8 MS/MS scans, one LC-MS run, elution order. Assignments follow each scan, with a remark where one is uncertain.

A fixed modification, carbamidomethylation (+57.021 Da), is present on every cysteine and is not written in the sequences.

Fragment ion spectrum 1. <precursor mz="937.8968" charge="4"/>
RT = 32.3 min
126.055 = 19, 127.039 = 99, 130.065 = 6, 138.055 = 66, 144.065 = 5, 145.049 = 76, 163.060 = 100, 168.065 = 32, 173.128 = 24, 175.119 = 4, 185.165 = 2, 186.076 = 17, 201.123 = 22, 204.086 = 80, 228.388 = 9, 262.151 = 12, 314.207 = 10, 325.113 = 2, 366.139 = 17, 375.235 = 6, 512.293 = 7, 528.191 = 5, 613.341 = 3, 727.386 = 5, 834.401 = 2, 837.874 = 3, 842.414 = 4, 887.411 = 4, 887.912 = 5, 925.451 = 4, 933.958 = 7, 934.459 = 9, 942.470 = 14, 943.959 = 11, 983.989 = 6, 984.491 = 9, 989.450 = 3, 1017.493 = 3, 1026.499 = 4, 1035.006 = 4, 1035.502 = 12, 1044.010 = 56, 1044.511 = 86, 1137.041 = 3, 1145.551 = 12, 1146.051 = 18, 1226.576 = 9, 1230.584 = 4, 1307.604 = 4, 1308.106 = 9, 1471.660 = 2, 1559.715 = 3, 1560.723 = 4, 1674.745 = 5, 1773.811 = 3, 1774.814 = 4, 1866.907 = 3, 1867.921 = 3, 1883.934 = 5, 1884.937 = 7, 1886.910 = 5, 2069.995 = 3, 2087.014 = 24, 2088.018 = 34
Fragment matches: ox HexNAc fragment (138.055) | ox HexNAc fragment (144.065) | ox HexNAc-2H2O (168.065) | a2 (173.128) | y1 (175.119) | ox HexNAc-H2O (186.076) | b2 (201.123) | ox HexNAc (204.086) | y2 (262.151) | b3 (314.207) | ox HexHexNAc (366.139) | y3 (375.235) | y4 (512.293) | ox Hex2HexNAc (528.191) | y5 (613.341) | y6 (727.386) | y14^2 (842.414) | Y0^2 (942.470) | Y1^2 (1044.010) | Y1^2 isotope (1044.511) | Y2^2 (1145.551) | Y2^2 isotope (1146.051) | Y3^2 (1226.576) | Y4^2 (1307.604) | Y4^2 isotope (1308.106) | y12 (1471.660) | Y0 (1883.934) | Y0 isotope (1884.937) | Y1 (2087.014) | Y1 isotope (2088.018)
Interpretation: TVIVDNNTWNNTHISR plus an N-glycan of composition HexNAc2Hex9 (+1864.634 Da), site not determined
Match confidence: 0.90

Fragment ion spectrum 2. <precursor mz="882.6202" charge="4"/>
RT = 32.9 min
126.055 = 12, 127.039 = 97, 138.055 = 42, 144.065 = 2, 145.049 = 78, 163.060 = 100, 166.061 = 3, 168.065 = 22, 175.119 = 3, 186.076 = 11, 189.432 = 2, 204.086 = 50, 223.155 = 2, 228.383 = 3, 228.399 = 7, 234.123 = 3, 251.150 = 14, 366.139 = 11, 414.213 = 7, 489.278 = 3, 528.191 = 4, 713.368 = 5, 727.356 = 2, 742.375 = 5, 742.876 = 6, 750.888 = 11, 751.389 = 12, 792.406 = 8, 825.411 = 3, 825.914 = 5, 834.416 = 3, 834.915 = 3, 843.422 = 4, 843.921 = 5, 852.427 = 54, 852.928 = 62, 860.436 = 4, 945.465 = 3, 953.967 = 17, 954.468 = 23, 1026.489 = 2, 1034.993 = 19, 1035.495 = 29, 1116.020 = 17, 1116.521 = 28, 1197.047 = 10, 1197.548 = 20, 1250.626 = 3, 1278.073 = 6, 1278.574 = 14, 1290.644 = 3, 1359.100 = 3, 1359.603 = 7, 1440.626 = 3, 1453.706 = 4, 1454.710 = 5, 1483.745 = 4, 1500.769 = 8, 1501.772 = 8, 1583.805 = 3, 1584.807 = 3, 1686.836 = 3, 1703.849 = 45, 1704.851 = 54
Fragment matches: ox HexNAc fragment (138.055) | ox HexNAc fragment (144.065) | ox HexNAc-2H2O (168.065) | y1 (175.119) | ox HexNAc-H2O (186.076) | ox HexNAc (204.086) | a2 (223.155) | b2 (251.150) | ox HexHexNAc (366.139) | b3 (414.213) | y4 (489.278) | ox Hex2HexNAc (528.191) | y6 (713.368) | Y0^2 (750.888) | Y0^2 isotope (751.389) | Y1^2 (852.427) | Y1^2 isotope (852.928) | y7 (860.436) | Y2^2 (953.967) | Y2^2 isotope (954.468) | Y3^2 (1034.993) | Y3^2 isotope (1035.495) | Y4^2 (1116.020) | Y4^2 isotope (1116.521) | Y5^2 (1197.047) | Y5^2 isotope (1197.548) | y10 (1250.626) | Y0 (1500.769) | Y0 isotope (1501.772) | Y1 (1703.849) | Y1 isotope (1704.851)
Interpretation: LHYLN[Glycan:HexNAc2Hex10]FSHNSIR
Match confidence: 0.90
Molecular formula: C144H227N23O78
Intensity explained: 59%
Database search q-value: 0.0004

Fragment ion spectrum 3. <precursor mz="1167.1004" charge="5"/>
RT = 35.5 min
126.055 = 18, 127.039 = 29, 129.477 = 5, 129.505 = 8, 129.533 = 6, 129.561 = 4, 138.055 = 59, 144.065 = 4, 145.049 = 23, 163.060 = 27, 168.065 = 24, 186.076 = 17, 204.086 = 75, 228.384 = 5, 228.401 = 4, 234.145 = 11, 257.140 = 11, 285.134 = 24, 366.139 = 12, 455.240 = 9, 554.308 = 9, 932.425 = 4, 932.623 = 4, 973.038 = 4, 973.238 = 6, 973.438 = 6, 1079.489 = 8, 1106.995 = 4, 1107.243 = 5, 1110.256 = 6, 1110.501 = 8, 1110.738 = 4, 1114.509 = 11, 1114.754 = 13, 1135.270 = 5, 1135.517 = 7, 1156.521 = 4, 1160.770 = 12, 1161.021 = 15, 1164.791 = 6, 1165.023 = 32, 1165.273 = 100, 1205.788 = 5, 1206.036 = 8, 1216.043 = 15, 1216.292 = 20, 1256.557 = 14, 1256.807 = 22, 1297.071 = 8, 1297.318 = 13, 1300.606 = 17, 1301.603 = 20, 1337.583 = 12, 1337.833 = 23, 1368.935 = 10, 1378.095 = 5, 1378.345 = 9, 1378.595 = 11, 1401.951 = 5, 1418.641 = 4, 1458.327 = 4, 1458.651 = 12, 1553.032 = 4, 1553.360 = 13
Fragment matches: no ion series assigned
Interpretation: none found

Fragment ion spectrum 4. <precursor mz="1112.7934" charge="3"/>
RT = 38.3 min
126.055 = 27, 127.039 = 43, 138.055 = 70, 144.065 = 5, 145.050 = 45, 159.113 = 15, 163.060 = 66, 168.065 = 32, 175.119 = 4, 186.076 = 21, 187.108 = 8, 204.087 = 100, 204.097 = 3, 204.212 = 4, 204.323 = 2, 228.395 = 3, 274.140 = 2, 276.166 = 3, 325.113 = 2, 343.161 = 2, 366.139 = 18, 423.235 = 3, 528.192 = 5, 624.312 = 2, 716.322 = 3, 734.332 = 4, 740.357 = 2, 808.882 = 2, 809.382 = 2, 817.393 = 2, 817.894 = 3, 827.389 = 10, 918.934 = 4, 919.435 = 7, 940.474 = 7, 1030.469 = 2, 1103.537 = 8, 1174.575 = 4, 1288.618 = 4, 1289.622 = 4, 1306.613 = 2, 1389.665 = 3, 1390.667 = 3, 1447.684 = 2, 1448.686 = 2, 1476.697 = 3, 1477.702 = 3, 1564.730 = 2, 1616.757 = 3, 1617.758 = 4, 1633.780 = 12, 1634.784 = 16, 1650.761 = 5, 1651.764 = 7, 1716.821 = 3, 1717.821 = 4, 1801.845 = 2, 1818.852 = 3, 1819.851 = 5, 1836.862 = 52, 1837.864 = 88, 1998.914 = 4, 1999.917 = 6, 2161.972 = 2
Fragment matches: ox HexNAc fragment (138.055) | ox HexNAc fragment (144.065) | a2 (159.113) | ox HexNAc-2H2O (168.065) | y1 (175.119) | ox HexNAc-H2O (186.076) | b2 (187.108) | ox HexNAc (204.087) | b3 (274.140) | y2 (276.166) | b4-H2O (343.161) | ox HexHexNAc (366.139) | y3 (423.235) | ox Hex2HexNAc (528.192) | y5 (624.312) | b8-H2O (716.322) | b8 (734.332) | Y0^2 (817.393) | Y0^2 isotope (817.894) | Y1^2 (918.934) | Y1^2 isotope (919.435) | y13 (1447.684) | y13 isotope (1448.686) | Y0 (1633.780) | Y0 isotope (1634.784) | Y1 (1836.862) | Y1 isotope (1837.864)
Interpretation: SVSSSTNAYISN[Glycan:HexNAc2Hex8]FTR
Match confidence: 0.90
Molecular formula: C133H214N22O76
Intensity explained: 62%
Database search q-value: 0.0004

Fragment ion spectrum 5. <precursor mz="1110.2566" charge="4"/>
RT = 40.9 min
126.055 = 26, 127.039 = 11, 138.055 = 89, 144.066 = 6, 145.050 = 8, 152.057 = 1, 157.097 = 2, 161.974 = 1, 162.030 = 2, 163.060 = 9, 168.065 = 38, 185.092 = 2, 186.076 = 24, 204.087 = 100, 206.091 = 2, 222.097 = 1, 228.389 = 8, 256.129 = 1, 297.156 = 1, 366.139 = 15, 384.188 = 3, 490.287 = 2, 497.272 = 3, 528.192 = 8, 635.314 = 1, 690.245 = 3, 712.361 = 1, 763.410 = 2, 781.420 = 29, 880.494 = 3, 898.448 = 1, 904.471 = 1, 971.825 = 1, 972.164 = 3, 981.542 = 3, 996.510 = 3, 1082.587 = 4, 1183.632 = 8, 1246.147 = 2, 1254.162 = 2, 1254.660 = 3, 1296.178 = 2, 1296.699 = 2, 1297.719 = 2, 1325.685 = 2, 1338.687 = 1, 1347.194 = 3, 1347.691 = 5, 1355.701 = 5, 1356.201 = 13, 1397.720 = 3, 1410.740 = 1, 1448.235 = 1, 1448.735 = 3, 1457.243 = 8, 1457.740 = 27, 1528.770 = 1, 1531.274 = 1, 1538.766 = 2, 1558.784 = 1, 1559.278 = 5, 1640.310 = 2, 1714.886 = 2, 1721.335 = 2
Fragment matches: ox HexNAc fragment (138.055) | ox HexNAc fragment (144.066) | a2 (157.097) | ox HexNAc-2H2O (168.065) | b2 (185.092) | ox HexNAc-H2O (186.076) | ox HexNAc (204.087) | b3 (256.129) | int(PAQ) (297.156) | ox HexHexNAc (366.139) | b4 (384.188) | y4 (490.287) | b5 (497.272) | ox Hex2HexNAc (528.192) | int(PGHTLE) (635.314) | b7 (712.361) | y7-H2O (763.410) | y7 (781.420) | y8 (880.494) | Y2^3 (971.825) | Y2^3 isotope (972.164) | y9 (981.542) | b10 (996.510) | y10 (1082.587) | y11 (1183.632) | Y0^2 (1254.162) | Y0^2 isotope (1254.660) | Y1^2 (1355.701) | Y1^2 isotope (1356.201) | Y2^2 (1457.243) | Y2^2 isotope (1457.740)
Interpretation: SPAQLSQANVTNITTTVPGHTLEK, glycosylated (about 1931 Da of glycan, composition uncertain)
Match confidence: 0.90

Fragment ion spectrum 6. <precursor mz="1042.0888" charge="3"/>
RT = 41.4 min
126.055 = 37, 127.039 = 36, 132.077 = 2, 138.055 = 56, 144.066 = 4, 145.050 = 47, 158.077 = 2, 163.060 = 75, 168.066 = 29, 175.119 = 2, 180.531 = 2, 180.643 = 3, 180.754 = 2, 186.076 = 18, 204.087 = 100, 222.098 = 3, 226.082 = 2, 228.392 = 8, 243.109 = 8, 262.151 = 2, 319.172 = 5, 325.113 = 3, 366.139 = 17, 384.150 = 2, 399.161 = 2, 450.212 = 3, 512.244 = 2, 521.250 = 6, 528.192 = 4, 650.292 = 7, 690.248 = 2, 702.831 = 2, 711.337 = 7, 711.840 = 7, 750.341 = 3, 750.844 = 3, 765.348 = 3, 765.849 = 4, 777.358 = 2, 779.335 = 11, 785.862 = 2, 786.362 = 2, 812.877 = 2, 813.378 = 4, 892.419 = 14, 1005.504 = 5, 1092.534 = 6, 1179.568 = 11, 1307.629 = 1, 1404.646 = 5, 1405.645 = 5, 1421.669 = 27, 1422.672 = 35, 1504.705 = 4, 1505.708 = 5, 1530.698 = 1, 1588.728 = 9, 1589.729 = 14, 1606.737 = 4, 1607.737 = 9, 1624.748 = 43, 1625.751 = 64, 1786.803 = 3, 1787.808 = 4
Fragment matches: ox HexNAc fragment (138.055) | ox HexNAc fragment (144.066) | ox HexNAc-2H2O (168.066) | y1 (175.119) | ox HexNAc-H2O (186.076) | ox HexNAc (204.087) | b2-NH3 (226.082) | b2 (243.109) | y2 (262.151) | y3 (319.172) | ox HexHexNAc (366.139) | b4-H2O (399.161) | y4 (450.212) | b5-H2O (512.244) | y5 (521.250) | ox Hex2HexNAc (528.192) | y6 (650.292) | Y0^2 (711.337) | Y0^2 isotope (711.840) | y7 (779.335) | Y1^2 (812.877) | Y1^2 isotope (813.378) | y8 (892.419) | y9 (1005.504) | y10 (1092.534) | y11 (1179.568) | y12 (1307.629) | Y0 (1421.669) | Y0 isotope (1422.672) | Y1 (1624.748) | Y1 isotope (1625.751)
Interpretation: N[Glycan:HexNAc2Hex8]QSSILEEAMGSR
Match confidence: 0.90
Molecular formula: C120H202N20O73S
Intensity explained: 62%
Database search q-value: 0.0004

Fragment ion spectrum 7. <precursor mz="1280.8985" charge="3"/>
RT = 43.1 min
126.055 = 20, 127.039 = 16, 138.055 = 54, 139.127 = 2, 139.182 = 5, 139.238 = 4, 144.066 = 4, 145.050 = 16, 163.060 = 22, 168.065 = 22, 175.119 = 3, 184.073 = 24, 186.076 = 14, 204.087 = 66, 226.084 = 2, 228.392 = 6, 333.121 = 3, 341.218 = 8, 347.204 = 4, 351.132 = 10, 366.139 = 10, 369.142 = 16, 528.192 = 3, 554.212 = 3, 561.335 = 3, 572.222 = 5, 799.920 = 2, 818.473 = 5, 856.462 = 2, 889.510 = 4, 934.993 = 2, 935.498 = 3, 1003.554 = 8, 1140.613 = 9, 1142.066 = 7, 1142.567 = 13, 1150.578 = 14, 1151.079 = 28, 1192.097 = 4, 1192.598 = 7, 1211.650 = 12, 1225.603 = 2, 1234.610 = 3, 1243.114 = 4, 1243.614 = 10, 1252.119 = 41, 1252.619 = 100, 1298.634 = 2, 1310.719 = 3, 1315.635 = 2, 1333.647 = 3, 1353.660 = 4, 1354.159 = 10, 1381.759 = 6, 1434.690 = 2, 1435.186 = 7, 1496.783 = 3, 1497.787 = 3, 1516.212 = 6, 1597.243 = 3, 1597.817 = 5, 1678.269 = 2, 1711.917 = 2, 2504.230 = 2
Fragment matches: ox HexNAc fragment (138.055) | ox HexNAc fragment (144.066) | ox HexNAc-2H2O (168.065) | y1 (175.119) | ox HexNAc-H2O (186.076) | ox HexNAc (204.087) | y3 (347.204) | ox HexHexNAc (366.139) | ox Hex2HexNAc (528.192) | y5 (561.335) | y8 (818.473) | y9 (889.510) | y19^2 (934.993) | y19^2 isotope (935.498) | y10 (1003.554) | y11 (1140.613) | Y0^2 (1150.578) | Y0^2 isotope (1151.079) | y12 (1211.650) | Y1^2 (1252.119) | Y1^2 isotope (1252.619) | y13 (1310.719) | Y2^2 (1353.660) | Y2^2 isotope (1354.159) | y14 (1381.759) | Y3^2 (1434.690) | Y3^2 isotope (1435.186) | y15 (1496.783) | y15 isotope (1497.787) | y16 (1597.817)
Interpretation: STEN[Glycan:HexNAc2Hex7]GTLTDAVAHNAGSLTITAR
Match confidence: 0.90
Molecular formula: C152H254N32O82
Intensity explained: 65%
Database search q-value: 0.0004

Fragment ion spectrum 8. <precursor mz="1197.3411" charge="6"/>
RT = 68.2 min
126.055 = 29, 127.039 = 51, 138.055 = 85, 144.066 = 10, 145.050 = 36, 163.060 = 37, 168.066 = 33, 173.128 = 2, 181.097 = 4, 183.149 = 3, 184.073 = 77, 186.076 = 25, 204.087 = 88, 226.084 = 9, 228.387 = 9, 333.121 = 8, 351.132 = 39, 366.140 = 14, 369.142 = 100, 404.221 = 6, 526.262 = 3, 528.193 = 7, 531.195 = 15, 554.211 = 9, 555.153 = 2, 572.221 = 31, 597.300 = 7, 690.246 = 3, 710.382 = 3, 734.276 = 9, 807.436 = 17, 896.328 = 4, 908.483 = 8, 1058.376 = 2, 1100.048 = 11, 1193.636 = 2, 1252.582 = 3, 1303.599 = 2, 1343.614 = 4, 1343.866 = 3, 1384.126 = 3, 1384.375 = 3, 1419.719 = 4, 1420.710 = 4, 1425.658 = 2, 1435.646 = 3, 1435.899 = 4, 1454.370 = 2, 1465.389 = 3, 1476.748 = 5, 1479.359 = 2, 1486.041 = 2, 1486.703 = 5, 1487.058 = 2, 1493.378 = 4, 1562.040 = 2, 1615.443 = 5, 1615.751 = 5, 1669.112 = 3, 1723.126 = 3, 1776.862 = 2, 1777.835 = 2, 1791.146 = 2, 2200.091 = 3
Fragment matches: no ion series assigned
Interpretation: no confident match

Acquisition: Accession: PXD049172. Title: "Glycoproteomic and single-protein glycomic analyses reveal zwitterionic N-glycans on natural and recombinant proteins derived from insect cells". The study's record names Spodoptera frugiperda and Trichoplusia ni. Sf9 cells grown 4 days in plain IPL-41 medium, lysed in urea, reduced, alkylated and trypsin-digested; C18-SPE cleanup, then IP-HILIC (TSK-Amide 80) glycopeptide fractionation; data-dependent nanoLC-ESI-MS/MS on an Orbitrap Exploris 480. Recorded for this sample: strain: Sf9; material: whole cell lysate; medium: IPL-41 medium without additives; time: 4 days; extract: tryptic glycopeptides, IP-HILIC enriched; fraction: IP-HILIC fraction 37. Digestion enzyme: trypsin. Acquisition instrument: Orbitrap Exploris 480.